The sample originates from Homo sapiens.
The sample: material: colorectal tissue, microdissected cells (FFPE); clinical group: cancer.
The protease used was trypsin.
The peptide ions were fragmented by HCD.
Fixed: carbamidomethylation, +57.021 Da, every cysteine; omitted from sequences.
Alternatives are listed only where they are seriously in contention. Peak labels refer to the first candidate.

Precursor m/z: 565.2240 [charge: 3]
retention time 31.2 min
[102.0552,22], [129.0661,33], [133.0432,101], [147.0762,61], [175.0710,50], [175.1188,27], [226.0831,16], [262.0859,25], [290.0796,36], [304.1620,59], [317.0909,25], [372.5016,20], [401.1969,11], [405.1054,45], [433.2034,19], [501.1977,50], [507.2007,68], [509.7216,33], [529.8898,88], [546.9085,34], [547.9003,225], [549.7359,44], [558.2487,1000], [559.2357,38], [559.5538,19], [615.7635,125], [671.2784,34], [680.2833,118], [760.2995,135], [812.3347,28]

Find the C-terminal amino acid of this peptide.
R, that is, arginine.

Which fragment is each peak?
102.0552 (immonium E), 133.0432 (immonium C(cam)), 147.0762 (a2), 175.0710 (b2), 175.1188 (y1), 262.0859 (internal CE-CO), 290.0796 (internal CE), 304.1620 (y2), 317.0909 (b3-H2O), 401.1969 (y6^2+), 405.1054 (internal CED), 433.2034 (y3), 507.2007 (y12^3+), 509.7216 (y8^2+), 549.7359 (y9-NH3^2+), 558.2487 (y9^2+), 615.7635 (y10^2+), 671.2784 (y11-H2O^2+), 680.2833 (y11^2+), 760.2995 (y12^2+)

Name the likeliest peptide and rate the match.
1) SSCEDPGCPRDEER 99%